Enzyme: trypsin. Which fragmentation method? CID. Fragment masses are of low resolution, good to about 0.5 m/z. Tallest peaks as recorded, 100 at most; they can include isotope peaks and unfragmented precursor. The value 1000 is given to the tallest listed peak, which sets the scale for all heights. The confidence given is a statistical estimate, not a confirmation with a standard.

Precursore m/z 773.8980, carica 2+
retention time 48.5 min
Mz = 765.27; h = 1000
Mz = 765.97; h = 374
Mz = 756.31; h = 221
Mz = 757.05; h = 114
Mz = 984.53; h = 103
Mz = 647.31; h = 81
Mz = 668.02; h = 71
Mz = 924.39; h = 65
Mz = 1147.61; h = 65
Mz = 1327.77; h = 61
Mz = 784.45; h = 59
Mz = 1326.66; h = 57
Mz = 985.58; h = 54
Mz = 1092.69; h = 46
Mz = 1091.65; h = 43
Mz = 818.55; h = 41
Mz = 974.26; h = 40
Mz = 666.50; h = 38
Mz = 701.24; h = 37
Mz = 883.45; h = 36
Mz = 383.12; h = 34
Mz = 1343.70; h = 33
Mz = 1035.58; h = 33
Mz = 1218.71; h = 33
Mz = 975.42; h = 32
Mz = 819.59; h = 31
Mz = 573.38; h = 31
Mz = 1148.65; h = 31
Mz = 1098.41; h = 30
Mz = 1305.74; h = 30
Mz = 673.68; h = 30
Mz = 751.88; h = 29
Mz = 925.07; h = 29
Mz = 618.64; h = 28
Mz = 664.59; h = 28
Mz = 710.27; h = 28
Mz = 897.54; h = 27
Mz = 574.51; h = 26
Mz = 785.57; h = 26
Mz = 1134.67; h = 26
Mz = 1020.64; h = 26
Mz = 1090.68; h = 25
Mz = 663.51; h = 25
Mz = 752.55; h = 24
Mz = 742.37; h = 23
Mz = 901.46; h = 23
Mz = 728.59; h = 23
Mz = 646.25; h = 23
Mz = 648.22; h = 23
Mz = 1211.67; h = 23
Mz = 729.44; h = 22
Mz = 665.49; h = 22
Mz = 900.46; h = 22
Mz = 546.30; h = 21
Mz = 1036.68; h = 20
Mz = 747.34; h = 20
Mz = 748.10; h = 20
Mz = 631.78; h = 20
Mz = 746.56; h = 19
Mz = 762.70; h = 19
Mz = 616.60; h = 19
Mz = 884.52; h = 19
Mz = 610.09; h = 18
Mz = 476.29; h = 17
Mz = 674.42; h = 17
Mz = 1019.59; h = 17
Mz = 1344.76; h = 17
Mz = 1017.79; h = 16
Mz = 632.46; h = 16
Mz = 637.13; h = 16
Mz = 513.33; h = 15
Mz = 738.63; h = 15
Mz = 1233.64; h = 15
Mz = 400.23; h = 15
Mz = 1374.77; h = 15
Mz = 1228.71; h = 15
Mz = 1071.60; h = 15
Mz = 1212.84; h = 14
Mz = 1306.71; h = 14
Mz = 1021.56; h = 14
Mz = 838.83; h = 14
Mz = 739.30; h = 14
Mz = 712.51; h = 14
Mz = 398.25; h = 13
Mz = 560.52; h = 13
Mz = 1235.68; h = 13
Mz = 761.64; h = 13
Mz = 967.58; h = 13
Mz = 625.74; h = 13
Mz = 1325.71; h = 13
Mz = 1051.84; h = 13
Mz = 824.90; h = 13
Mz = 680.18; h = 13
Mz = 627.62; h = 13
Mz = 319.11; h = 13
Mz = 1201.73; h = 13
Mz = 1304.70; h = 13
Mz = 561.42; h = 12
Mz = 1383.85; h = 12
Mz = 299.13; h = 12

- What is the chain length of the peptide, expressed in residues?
  Number of residues: 14.

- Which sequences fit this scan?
  QSLAYSIHSQIDGK (near certain)

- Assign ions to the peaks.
  546.30 (b5-NH3), 647.31 (y6), 648.22 (y6 13C), 666.50 (y12²⁺), 765.27 (p-H2O²⁺), 784.45 (y7), 785.57 (y7 13C), 883.45 (b8-NH3), 884.52 (b8-NH3 13C), 897.54 (y8), 900.46 (b8), 984.53 (y9), 985.58 (y9 13C), 1147.61 (y10), 1148.65 (y10 13C), 1211.67 (b11-NH3), 1212.84 (b11-NH3 13C), 1218.71 (y11), 1326.66 (b12-NH3), 1343.70 (b12), 1344.76 (b12 13C)

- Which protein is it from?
  Uncharacterized protein (NWMN_1187, A0A0H3KCG1), residues 296 to 309.

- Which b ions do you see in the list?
  b8 and b12.

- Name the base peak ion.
  The peak at m/z 765.27 is assigned to p-H2O²⁺, which represents the whole peptide after loss of water.